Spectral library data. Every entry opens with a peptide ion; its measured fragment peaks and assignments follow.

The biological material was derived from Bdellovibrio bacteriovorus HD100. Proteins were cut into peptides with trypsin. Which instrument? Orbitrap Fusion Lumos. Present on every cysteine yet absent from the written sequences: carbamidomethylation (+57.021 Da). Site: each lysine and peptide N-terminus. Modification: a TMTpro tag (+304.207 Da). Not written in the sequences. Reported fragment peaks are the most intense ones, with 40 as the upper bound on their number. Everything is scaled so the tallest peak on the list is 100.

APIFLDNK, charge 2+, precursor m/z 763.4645
211.144	7	internal PI
226.819	28	?
230.170	12	?
233.181	7	?
305.214	22	whole tag
348.256	29	a1
358.212	6	internal PIF
376.251	100	b1
388.286	9	?
451.319	25	y1
473.306	7	b2
548.379	10	?
549.375	7	?
558.393	9	a3
565.362	41	y2
586.323	6	internal PIFLD
586.389	22	b3
648.345	24	?
680.389	25	y3
724.423	5	?
733.456	18	b4
741.753	11	?
742.092	9	?
793.472	23	y4
838.450	5	?
846.548	10	b5
940.541	31	y5
961.566	18	b6
989.548	6	?
995.565	5	?
1031.569	6	?
1093.624	5	?
1133.651	5	y7-NH3
1150.677	63	y7
1348.772	6	?
1364.791	38	?
1369.802	14	?
1370.804	16	?
1371.807	21	?
1514.760	6	?
Assignment confidence: high

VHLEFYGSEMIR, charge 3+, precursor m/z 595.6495
110.071	37	Imm-H
136.076	12	Imm-Y
175.119	20	y1
215.139	4	internal LE-CO
226.816	38	?
226.833	15	?
243.134	7	internal LE
251.150	5	internal HL
257.177	22	?
270.675	5	?
271.175	100	b2^2+
288.203	4	y2
305.215	10	whole tag
313.720	7	?
327.717	36	b3^2+
376.287	16	a1
378.240	10	?
388.288	6	?
392.239	67	b4^2+
404.284	93	b1
419.243	9	y3
451.321	10	?
451.775	5	?
465.771	20	b5^2+
513.348	13	a2
541.342	95	b2
635.317	6	y5
654.429	7	b3
691.327	5	y11^2+
692.338	67	y6
726.388	5	?
740.391	8	?
783.470	7	b4
835.509	4	?
855.402	71	y7
1002.470	59	y8
1029.513	5	?
1113.498	8	y9-H2O
1131.512	43	y9
1244.601	11	y10
Assignment confidence: high

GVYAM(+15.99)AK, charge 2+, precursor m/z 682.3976
223.144	6	?
225.043	5	?
226.822	19	?
230.170	7	?
239.094	5	?
240.170	11	?
268.165	6	?
305.215	6	whole tag
362.236	8	b1
375.237	5	?
433.272	8	?
433.310	12	a2
434.276	9	?
451.320	32	y1
461.305	17	b2
517.311	7	?
522.359	9	y2
531.289	8	?
534.320	12	?
535.323	22	?
582.359	10	?
596.373	11	a3
605.397	9	y3-CH4SO
610.372	5	?
624.369	13	b3
636.386	6	?
650.400	100	parent-CH4SO^2+
654.397	26	?
676.427	9	?
695.406	17	b4
710.421	8	?
778.440	6	b5-CH4SO
839.487	9	?
849.477	6	b6-CH4SO
910.489	8	?
1138.659	32	?
1143.664	13	?
1144.673	36	?
1202.653	9	?
1208.664	10	?
Assignment confidence: high